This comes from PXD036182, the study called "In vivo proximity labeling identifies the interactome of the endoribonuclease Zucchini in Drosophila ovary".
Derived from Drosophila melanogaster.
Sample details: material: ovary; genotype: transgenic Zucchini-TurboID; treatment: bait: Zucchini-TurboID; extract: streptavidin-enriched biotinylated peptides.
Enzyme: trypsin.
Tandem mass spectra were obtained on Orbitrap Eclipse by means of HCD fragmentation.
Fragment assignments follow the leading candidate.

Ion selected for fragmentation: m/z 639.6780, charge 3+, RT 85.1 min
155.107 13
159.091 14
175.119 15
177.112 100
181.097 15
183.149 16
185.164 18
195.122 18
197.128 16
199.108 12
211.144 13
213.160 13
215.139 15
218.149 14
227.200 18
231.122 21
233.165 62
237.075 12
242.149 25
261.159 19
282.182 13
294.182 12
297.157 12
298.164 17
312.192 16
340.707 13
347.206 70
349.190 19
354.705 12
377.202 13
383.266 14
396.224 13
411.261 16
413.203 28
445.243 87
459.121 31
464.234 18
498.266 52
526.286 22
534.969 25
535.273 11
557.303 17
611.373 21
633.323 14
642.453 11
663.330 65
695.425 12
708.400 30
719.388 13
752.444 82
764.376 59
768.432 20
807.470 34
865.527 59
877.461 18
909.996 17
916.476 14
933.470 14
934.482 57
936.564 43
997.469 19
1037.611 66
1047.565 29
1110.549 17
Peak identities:
218.149: y2
349.190: y3
719.388: y6
997.469: y8
1110.549: y9
498.266: b5
298.164: b6++
708.400: b7
354.705: b7++
807.470: b8
445.243: y4-NH3
933.470: y8-CH4SO
159.091: immonium W
Hits: {"KPTGNPLVLMM(+15.99)AWLMAK": "50%", "KPTGNPLVLM(+15.99)MAWLMAK": "50%"}
From protein: LD15586p (l(2)k09913, Q7K274)
Residues: 141-157
Another precursor seems to contribute: FIPTIVSILGLTGAASTEK (3+), giving b2 261.159, y3 377.202, y4 464.234, y5 535.273, y7 663.330, y8 764.376, y9 877.461, y10 934.482, y11 1047.565